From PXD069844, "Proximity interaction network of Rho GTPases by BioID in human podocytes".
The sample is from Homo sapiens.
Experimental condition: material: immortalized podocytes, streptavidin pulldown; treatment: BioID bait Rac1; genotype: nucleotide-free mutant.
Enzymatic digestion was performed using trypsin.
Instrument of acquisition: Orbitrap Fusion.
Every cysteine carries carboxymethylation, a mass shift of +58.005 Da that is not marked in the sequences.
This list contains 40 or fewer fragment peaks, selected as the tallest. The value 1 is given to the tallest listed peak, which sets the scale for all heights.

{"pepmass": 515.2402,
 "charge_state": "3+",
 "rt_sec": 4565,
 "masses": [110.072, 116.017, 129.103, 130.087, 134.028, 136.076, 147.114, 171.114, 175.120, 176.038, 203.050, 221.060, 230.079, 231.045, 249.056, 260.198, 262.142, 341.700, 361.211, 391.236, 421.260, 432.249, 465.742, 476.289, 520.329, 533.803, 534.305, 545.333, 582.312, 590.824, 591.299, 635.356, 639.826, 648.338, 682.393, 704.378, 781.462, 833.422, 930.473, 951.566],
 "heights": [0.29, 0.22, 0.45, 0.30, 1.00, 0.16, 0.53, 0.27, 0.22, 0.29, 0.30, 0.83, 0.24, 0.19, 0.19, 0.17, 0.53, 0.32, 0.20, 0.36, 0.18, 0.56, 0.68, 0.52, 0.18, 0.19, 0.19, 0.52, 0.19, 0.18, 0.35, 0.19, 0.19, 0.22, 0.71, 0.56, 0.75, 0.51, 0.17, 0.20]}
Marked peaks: 147.114: y1 +K, 262.142: y2 +D, 361.211: y3 +V, 432.249: y4 +A, 545.333: y5 +I, 682.393: y6 +H, 341.700: y6^2, 781.462: y7 +V, 391.236: y7^2, 951.566: y9 +GI, 476.289: y9^2, 533.803: y10^2 +D, 590.824: y11^2 +N, 648.338: y12^2 +D, 249.056: b2 +CS, 129.103: y1-H2O, 130.087: y1-NH3, 582.312: y11-NH3^2, 639.826: y12-NH3^2, 231.045: b2-H2O, 134.028: a1, 221.060: a2, 171.114: int(GI), 230.079: int(DN), 421.260: int(VHIA), 110.072: imm(H), 534.305: y10^2 M+1
Call: CSDNDGIVHIAVDK (almost certain, 99%)
Modifications: only the fixed ones
Molecular formula: C63H102N18O25S
Precursor mass error: +0.2 ppm
Share of listed intensity explained: 72%
Backbone bonds with an ion: 11 of 13
From protein: Inner nuclear membrane protein Man1 (LEMD3, Q9Y2U8)
Residues whose order the peaks leave open: C1-S2, G6-I7